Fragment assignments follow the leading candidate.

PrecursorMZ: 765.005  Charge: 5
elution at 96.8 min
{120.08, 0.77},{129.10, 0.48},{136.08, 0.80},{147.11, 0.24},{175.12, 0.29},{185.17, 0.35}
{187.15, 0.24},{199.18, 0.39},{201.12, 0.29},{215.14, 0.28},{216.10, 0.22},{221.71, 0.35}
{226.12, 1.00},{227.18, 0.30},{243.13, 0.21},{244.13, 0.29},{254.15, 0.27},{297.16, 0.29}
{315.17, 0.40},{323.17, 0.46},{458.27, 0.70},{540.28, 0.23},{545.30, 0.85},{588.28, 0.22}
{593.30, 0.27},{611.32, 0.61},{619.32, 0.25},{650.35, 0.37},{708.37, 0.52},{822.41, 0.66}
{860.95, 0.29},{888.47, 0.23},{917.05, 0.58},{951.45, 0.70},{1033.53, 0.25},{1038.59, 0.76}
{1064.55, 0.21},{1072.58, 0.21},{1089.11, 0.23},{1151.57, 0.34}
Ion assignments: 175.12 -> y1, 458.27 -> y4, 545.30 -> y5, 822.41 -> y7, 951.45 -> y8, 1151.57 -> y10, 244.13 -> b3, 315.17 -> b4, 540.28 -> b7, 611.32 -> b8, 708.37 -> b9, 226.12 -> b3-H2O, 297.16 -> b4-H2O, 593.30 -> b8-H2O, 201.12 -> internal SL, 215.14 -> internal LE-CO, 243.13 -> internal LE, 323.17 -> internal PPQ, 120.08 -> immonium F, 136.08 -> immonium Y
Top hit: ATAAPAGAPPQPQDLEFTKLPNGLVIASLENYSPVSR with an M+1 precursor
Confidence: probable
Mods: none | Molecular formula: C171H271N45O54 | Theoretical neutral mass: 3818.9843 Da | Explained intensity: 61% | Bond coverage: 11 of 36 | Species: Homo sapiens | Precursor neutral mass: 3819.989 Da (M+1 peak) | Order taken from the database: A1-A3, P5-G7, P10-A27, S28-L29, N31-Y32, P34-S36

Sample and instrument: Organism: Homo sapiens. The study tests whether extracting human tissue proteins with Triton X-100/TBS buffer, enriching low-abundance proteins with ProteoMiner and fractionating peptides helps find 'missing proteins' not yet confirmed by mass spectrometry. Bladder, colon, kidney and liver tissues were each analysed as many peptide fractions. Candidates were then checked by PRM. Sample details: material: kidney tissue; method: LC-MS/MS, Q Exactive HF. Proteolysis: trypsin. Frag. method: HCD.